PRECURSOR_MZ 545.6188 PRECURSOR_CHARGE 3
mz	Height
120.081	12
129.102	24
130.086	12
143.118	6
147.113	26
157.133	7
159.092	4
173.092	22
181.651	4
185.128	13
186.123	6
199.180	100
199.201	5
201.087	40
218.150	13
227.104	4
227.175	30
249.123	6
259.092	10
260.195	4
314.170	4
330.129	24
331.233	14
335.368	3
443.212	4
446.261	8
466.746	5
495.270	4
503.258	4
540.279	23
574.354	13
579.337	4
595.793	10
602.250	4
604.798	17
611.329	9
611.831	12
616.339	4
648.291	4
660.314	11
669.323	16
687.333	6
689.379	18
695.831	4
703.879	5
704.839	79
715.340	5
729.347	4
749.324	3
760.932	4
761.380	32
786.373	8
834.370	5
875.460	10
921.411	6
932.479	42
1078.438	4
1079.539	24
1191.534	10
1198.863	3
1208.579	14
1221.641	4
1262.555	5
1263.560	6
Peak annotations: 147.113 = y(1)+ +K | 218.150 = y(2)+ +A | 331.233 = y(3)+ +L | 446.261 = y(4)+ +D | 574.354 = y(5)+ +K | 689.379 = y(6)+ +D | 875.460 = y(7)+ +W | 932.479 = y(8)+ +G | 466.746 = y(8)++ | 1079.539 = y(9)+ +F | 540.279 = y(9)++ | 1208.579 = y(10)+ +E | 604.798 = y(10)++ | 669.323 = y(11)++ +E | 704.839 = y(12)++ +A | 761.380 = y(13)++ +L | 227.175 = b(2)+ +IL | 129.102 = y(1)-H2O+ | 130.086 = y(1)-NH3+ | 595.793 = y(10)-H2O++ | 660.314 = y(11)-H2O++ | 695.831 = y(12)-H2O++ | 199.180 = a(2)+ | 157.133 = internal LA-CO | 173.092 = internal AE-CO | 185.128 = internal LA | 201.087 = internal AE | 259.092 = internal EE | 314.170 = internal LAE | 330.129 = internal AEE | 443.212 = internal LAEE | 120.081 = imm(F) | 159.092 = imm(W)
Rank 1: ILAEEFGWDKDLAK
ID confidence: very strong, 99%
Could also be: none in contention
Elemental formula: C76H115N17O23 | Calculated monoisotopic mass: 1633.8352 Da | Mass error: -0.4 ppm | Matched intensity: 81% | Bond coverage: 13 of 13

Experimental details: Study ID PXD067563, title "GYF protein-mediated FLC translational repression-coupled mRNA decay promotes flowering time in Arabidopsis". In terms of species, the sample is from Arabidopsis thaliana. Experimental condition: material: seedlings; time: 1 week old; genotype: wild type; treatment: GFP-Trap pull-down; extract: GFP-Trap immunoprecipitate, on-bead digest. Digestion protease: trypsin. Data were collected with HCD fragmentation on Orbitrap Eclipse.